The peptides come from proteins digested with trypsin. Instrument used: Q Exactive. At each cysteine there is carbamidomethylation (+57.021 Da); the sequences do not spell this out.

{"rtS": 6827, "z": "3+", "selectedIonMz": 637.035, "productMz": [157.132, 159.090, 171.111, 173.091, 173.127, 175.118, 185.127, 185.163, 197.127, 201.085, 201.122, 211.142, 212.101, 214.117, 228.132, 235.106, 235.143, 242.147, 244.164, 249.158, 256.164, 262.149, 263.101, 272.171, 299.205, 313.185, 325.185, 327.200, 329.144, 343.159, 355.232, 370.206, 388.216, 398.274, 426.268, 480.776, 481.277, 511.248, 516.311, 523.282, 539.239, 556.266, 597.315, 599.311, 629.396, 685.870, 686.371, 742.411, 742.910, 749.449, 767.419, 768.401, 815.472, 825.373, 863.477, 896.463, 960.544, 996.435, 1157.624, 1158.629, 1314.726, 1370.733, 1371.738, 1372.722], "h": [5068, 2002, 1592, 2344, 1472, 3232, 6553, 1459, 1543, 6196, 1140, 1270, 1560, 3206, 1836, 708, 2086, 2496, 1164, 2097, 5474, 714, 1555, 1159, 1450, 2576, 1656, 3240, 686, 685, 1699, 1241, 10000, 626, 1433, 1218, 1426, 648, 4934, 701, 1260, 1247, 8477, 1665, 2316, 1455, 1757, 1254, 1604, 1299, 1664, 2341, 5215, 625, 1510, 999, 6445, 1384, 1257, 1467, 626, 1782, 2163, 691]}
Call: LAAAVLGGVDNIWIKPGSK (near certain)
Mods: none
Molecular formula: C88H145N23O24
Calculated monoisotopic mass: 1908.0833 Da
Matched intensity: 53%
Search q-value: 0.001
Measured neutral mass: 1908.083 Da
Peak labels:
388.216  y(4)
185.127  b(2)
256.164  b(3)
815.472  y(7)
157.132  a(2)
516.311  y(5)
327.200  b(4)
214.117  internal AAA
313.185  internal AAAV
242.147  internal AAV
629.396  y(6)
1371.738  y(13) M+1
159.090  Imm-W
228.132  internal LGG
1370.733  y(13)
686.371  y(13)²⁺ M+1
355.232  internal AAVL
742.910  y(14)²⁺ M+1
1158.629  y(10) M+1
685.870  y(13)²⁺
299.205  a(4)
426.268  b(5)
1157.624  y(10)
742.411  y(14)²⁺
370.206  y(4)-H2O
329.144  internal VDN
343.159  internal DNI
398.274  a(5)